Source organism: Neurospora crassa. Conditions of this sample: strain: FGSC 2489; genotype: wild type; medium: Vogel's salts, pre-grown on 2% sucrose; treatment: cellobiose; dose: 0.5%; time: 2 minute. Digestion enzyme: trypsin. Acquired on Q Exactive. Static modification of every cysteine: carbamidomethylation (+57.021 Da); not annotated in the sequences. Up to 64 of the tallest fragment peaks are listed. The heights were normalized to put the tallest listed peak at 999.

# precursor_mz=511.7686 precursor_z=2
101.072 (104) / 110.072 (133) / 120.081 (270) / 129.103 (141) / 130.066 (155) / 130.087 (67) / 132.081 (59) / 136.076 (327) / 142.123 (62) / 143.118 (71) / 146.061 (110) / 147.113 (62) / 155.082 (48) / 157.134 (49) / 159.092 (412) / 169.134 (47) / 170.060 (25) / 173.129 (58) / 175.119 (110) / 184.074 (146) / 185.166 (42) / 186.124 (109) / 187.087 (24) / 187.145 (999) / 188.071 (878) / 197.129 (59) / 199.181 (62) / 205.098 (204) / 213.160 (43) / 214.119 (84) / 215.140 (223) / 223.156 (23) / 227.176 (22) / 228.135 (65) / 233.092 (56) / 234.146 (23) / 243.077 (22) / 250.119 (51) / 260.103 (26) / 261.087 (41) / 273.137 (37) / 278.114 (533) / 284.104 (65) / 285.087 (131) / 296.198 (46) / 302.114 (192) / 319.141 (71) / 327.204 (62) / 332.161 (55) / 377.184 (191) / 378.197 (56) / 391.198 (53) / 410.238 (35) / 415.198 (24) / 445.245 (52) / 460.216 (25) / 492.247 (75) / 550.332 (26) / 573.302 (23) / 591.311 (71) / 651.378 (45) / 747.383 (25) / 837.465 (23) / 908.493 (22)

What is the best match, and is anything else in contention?
TIYNVLNW - very strong

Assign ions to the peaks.
136.076 is Imm-Y; 159.092 is Imm-W; 187.087 is y1-H2O; 187.145 is a2; 197.129 is b2-H2O; 205.098 is y1; 215.140 is b2; 302.114 is y2-NH3; 319.141 is y2; 327.204 is internal NVL; 377.184 is internal YNV; 391.198 is internal IYN; 415.198 is y3-NH3; 492.247 is b4; 573.302 is b5-H2O; 591.311 is b5

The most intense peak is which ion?
m/z 187.145 is assigned as a2, that is, the first 2 residues (TI), charge 1+, minus CO.

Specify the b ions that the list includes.
b2, b4 and b5.

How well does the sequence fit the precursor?
The m/z calculates to 511.7689, so the error is -0.6 ppm.